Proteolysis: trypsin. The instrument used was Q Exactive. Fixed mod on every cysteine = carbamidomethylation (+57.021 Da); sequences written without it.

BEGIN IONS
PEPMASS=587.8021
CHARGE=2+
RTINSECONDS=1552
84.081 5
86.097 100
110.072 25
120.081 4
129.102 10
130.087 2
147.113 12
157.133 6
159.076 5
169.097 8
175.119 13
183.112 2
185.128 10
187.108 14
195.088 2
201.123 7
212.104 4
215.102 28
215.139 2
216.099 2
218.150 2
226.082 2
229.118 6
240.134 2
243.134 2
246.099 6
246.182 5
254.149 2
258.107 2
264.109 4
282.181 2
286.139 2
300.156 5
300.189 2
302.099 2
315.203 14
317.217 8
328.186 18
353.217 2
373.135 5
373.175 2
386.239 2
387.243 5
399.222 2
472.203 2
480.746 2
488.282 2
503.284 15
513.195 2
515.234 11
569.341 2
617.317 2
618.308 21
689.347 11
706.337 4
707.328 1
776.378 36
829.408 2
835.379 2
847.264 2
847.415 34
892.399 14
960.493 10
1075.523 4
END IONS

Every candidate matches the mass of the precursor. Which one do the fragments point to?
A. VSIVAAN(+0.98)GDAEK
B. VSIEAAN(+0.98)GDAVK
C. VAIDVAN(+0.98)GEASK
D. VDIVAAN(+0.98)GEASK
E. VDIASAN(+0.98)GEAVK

Select E (VDIASAN(+0.98)GEAVK).

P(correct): 99%
Peak labels: 84.081 = Imm-K-NH3; 86.097 = Imm-L/I; 129.102 = y1-H2O; 130.087 = y1-NH3; 147.113 = y1; 157.133 = internal IA-CO; 159.076 = internal AS; 185.128 = internal IA; 187.108 = a2; 201.123 = internal DI-CO; 215.102 = b2; 229.118 = internal DI; 246.182 = y2; 258.107 = internal GEA; 300.156 = internal DIA; 300.189 = a3; 302.099 = internal N(+0.98)GE; 317.217 = y3; 328.186 = b3; 373.135 = internal AN(+0.98)GE; 399.222 = b4; 480.746 = y10++; 503.284 = y5; 618.308 = y6; 689.347 = y7; 776.378 = y8; 829.408 = y9-H2O; 847.415 = y9; 960.493 = y10; 1075.523 = y11